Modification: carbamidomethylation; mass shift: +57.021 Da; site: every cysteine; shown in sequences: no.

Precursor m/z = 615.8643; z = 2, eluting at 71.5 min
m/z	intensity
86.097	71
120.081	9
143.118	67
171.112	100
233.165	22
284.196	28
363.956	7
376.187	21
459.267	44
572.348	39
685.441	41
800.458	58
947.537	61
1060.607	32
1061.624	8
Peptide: AVLFDLLANVR (99%)
Modified residues: none
Calculated mass: 1229.7132 Da
Taxon: Caulobacter vibrioides
Peak identities: 459.27 y(4) | 572.35 y(5) | 685.44 y(6) | 800.46 y(7) | 947.54 y(8) | 1060.61 y(9) | 171.11 b(2) | 284.20 b(3) | 143.12 a(2) | 376.19 int LFD | 86.10 Imm-L/I | 120.08 Imm-F

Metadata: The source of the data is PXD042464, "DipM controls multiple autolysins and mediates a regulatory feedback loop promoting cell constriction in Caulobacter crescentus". The biological material was derived from Caulobacter vibrioides. The sample: strain: NA1000 derivative; material: cells; extract: anti-FLAG co-immunoprecipitation after formaldehyde crosslinking. Protein digestion was performed with trypsin. The measurements used Q Exactive Plus as the mass spectrometer and HCD for fragmentation.